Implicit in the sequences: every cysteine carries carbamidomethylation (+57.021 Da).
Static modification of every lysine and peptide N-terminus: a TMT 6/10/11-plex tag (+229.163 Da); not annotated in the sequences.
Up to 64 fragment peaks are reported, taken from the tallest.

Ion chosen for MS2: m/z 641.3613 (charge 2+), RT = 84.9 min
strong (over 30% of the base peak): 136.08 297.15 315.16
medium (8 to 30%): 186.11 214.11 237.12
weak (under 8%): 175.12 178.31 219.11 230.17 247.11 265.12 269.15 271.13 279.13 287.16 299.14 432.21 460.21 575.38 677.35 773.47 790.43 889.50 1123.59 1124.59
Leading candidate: GFENLVFAR [probable, 90%]
Modifications: only the fixed ones; Elemental formula: C57[13C]4H93N14[15N]O15; Mass error: +0.0 ppm; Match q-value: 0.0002; Neutral mass: 1280.708 Da; Stretches of unproven order: G1-N4, F7-A8
Assignments: 175.12 -> y1, 677.35 -> b4, 790.43 -> b5, 889.50 -> b6, 230.17 -> tag ion

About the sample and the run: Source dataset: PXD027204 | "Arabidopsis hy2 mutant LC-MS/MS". Derived from Arabidopsis thaliana. Protease used: trypsin. The instrument in this experiment was Orbitrap Fusion Lumos; ions were fragmented by HCD.